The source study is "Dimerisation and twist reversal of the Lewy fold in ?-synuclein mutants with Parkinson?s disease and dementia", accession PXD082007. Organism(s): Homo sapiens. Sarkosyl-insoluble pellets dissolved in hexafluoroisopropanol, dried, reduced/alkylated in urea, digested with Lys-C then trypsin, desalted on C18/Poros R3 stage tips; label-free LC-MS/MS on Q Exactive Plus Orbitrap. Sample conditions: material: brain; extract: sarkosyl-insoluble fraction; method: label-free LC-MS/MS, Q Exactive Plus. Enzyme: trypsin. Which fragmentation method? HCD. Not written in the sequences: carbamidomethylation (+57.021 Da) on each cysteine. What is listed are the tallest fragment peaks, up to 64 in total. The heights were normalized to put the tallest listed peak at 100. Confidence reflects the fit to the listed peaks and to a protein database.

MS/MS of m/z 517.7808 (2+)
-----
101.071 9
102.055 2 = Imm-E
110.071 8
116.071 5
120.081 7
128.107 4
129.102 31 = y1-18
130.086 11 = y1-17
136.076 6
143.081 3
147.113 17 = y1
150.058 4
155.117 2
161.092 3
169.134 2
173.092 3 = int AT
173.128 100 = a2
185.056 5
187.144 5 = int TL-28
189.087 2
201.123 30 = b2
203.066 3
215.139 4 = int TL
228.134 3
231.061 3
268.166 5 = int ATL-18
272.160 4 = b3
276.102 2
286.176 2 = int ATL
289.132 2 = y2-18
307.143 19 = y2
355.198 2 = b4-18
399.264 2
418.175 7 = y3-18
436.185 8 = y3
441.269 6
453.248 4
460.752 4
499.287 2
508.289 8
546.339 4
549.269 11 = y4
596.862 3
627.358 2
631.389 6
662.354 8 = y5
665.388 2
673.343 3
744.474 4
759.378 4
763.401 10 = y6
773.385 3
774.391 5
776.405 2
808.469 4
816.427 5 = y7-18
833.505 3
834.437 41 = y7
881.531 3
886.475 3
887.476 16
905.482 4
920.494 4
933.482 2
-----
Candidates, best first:
1. TVATLLECK - confident
Molecular formula: C44H79N11O15S
Precursor mass error: -0.7 ppm
Intensity explained: 66%
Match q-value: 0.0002
Protein: 2',3'-cyclic-nucleotide 3'-phosphodiesterase (CNP, P09543)
Residues: 42-50
Specificity: one end was not made by the enzyme